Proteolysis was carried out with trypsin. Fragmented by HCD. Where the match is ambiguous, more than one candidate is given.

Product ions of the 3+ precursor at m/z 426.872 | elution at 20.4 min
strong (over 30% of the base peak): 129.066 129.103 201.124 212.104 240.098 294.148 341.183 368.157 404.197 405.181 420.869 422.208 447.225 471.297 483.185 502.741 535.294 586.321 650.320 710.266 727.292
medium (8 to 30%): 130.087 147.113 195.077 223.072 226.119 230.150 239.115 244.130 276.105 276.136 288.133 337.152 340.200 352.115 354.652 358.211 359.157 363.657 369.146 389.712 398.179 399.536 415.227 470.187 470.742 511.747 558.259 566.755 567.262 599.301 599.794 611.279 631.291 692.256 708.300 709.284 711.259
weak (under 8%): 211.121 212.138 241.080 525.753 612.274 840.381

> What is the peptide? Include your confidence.
QQEDKDIQM[+15.9949]K
Confidence: 99%

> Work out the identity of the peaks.
147.11 y1, 294.15 y2, 422.21 y3, 535.29 y4, 650.32 y5, 389.71 y6^2, 447.23 y7^2, 511.75 y8^2, 566.76 b9^2, 129.10 y1-H2O, 130.09 y1-NH3, 230.15 y2-CH4SO, 276.14 y2-H2O, 358.21 y3-CH4SO, 404.20 y3-H2O, 405.18 y3-NH3, 471.30 y4-CH4SO, 586.32 y5-CH4SO, 415.23 y7-CH4SO^2, 502.74 y8-H2O^2, 567.26 y9-NH3^2, 239.12 b2-H2O, 240.10 b2-NH3, 368.16 b3-H2O, 369.15 b3-NH3, 483.19 b4-H2O, 611.28 b5-H2O, 727.29 b6-NH3, 363.66 b6-H2O^2, 840.38 b7-NH3, 420.87 precursor-H2O^3, 244.13 internal DK, 359.16 internal DKD

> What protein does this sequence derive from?
Disabled homolog 2-interacting protein (DAB2IP, Q5VWQ8), residues 1091 to 1100.

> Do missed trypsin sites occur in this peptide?
1 missed: after K5.